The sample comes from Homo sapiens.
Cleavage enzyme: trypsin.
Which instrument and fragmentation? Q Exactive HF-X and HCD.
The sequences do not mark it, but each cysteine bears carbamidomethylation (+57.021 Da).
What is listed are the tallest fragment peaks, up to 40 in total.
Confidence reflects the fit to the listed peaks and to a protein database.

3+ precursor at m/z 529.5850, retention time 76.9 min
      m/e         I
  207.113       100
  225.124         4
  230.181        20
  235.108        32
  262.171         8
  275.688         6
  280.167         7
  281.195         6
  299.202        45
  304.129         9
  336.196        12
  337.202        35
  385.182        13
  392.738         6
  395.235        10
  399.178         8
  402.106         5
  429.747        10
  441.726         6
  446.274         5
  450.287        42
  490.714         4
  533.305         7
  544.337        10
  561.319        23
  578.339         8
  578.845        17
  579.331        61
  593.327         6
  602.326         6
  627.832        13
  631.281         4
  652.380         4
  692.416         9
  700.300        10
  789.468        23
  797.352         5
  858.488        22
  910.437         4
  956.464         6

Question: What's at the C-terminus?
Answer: The residue is lysine (K).

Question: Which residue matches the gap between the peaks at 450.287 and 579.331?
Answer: It works out to 129.044, which fits glutamate (E) (residue mass 129.043).

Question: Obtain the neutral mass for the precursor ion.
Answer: M = (m/z − 1.00728) × 3 = 1585.733 Da.

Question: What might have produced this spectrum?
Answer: SFS[Phospho]PK[Label:2H(4)]S[Phospho]PLELGEK[Label:2H(4)]
Certainty: 0.99

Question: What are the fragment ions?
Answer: a2 = 207.11; y5 = 579.33; y4 = 450.29; y3 = 337.20; b2 = 235.11; y7 = 789.47; y5-H2O = 561.32; y8-H3PO4 = 858.49; internal PK[Label:2H(4)] = 230.18; y11-H3PO4(2+) = 627.83; y10-H3PO4(2+) = 544.34; b6-H3PO4 = 700.30; y8-H3PO4(2+) = 429.75; y7(2+) = 395.24; b3-H3PO4 = 304.13; y6 = 692.42; y2-H2O = 262.17; b7-H3PO4(2+) = 399.18; b5-H3PO4 = 533.31; y8 = 956.46; y10(2+) = 593.33; b3 = 402.11; b7-H3PO4 = 797.35; b5 = 631.28; b8-H3PO4 = 910.44

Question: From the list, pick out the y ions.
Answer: y3, y4, y5, y6, y7, y8 and y10.

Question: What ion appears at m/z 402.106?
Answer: m/z 402.106 is assigned as b3, that is, the first 3 residues (SFS), charge 1+.